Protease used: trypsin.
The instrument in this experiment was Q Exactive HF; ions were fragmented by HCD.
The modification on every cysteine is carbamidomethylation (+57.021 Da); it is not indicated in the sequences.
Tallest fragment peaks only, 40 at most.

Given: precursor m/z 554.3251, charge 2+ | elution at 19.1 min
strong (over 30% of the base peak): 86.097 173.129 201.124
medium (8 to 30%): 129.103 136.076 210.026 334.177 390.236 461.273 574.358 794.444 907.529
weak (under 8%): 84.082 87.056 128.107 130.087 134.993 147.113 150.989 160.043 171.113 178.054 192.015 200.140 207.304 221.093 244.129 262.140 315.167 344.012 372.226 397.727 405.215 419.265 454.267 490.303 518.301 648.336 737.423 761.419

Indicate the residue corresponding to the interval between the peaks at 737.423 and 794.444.
With a residue mass of 57.021, glycine (G) matches the gap of 57.021.

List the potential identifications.
SILGYLAKDK (very high, 99%)

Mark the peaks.
147.113: y1+; 262.140: y2+; 390.236: y3+; 461.273: y4+; 574.358: y5+; 737.423: y6+; 794.444: y7+; 397.727: y7++; 907.529: y8+; 454.267: y8++; 201.124: b2+; 129.103: y1-H2O+; 130.087: y1-NH3+; 244.129: y2-H2O+; 372.226: y3-H2O+; 173.129: a2+; 171.113: internal LG; 200.140: internal AK; 221.093: internal GY; 315.167: internal AKD; 334.177: internal LGY; 405.215: internal GYLA; 84.082: imm(K-NH3); 86.097: imm(L/I); 136.076: imm(Y)

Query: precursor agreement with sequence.
+1.9 ppm, based on a calculated m/z of 554.3241.

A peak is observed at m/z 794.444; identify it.
For m/z 794.444, the assignment is y7+: the last 7 residues (GYLAKDK), charge 1+.

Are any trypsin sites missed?
Number missed: 1, directly after K8.

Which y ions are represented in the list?
y1, y2, y3, y4, y5, y6, y7 and y8.